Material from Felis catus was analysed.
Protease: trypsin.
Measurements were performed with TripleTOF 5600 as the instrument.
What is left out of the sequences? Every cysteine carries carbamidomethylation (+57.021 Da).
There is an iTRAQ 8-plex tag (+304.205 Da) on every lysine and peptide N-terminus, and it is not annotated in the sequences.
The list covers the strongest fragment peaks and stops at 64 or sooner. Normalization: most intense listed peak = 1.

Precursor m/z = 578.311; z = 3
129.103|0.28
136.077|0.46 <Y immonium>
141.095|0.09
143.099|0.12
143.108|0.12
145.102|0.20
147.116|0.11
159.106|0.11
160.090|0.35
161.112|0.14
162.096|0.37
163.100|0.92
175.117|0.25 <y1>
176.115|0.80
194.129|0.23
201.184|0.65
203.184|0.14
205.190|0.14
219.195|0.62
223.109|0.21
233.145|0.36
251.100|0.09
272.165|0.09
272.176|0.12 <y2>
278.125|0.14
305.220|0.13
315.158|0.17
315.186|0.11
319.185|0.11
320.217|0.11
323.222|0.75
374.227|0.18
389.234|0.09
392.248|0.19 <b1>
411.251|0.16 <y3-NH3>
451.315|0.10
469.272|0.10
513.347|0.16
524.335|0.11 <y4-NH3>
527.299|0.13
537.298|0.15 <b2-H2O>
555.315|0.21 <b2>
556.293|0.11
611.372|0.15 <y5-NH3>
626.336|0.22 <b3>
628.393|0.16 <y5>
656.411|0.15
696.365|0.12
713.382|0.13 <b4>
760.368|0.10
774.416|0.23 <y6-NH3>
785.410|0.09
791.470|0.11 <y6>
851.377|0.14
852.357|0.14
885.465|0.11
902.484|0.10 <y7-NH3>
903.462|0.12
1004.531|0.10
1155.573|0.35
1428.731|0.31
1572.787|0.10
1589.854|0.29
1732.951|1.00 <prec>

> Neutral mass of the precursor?
Multiplying (m/z − 1.00728) by 3 gives a neutral mass of 1731.911 Da.

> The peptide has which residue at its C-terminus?
Residue: arginine (R).

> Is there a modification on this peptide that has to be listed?
No modifications to list.

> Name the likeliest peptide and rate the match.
{"SYASTQYSLRPR": "secure"}

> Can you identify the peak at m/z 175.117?
The peak at m/z 175.117 belongs to y1, i.e. the last residue (R), charge 1+.